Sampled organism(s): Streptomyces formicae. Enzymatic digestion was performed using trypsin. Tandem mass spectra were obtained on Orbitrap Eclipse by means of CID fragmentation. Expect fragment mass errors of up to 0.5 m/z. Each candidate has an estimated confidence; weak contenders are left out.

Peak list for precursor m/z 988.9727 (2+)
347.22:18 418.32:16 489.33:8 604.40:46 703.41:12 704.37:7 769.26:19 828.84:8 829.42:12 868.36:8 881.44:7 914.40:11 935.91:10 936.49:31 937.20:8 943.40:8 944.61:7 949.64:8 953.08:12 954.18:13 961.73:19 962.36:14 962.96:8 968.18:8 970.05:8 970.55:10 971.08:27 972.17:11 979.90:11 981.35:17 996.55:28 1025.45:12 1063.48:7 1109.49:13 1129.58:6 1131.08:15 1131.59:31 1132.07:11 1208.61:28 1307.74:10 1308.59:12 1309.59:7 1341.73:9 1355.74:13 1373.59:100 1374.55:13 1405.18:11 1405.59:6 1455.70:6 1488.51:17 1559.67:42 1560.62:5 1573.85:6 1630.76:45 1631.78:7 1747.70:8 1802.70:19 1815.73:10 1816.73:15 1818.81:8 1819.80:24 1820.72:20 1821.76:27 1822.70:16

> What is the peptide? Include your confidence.
[+304.2071]-LADGGYDLVFC[+57.0215]DGDR, almost certain

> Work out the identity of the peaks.
347.22: y3 | 418.32: b1 | 489.33: b2 | 604.40: b3 | 769.26: y6 | 868.36: y7 | 881.44: b6 | 979.90: precursor-H2O^2+ | 981.35: y8 | 996.55: b7 | 1109.49: b8 | 1208.61: b9 | 1355.74: b10 | 1373.59: y12 | 1374.55: y12 M+1 | 1488.51: y13 | 1559.67: y14 | 1560.62: y14 M+1 | 1630.76: b12 | 1631.78: b12 M+1 | 1802.70: b14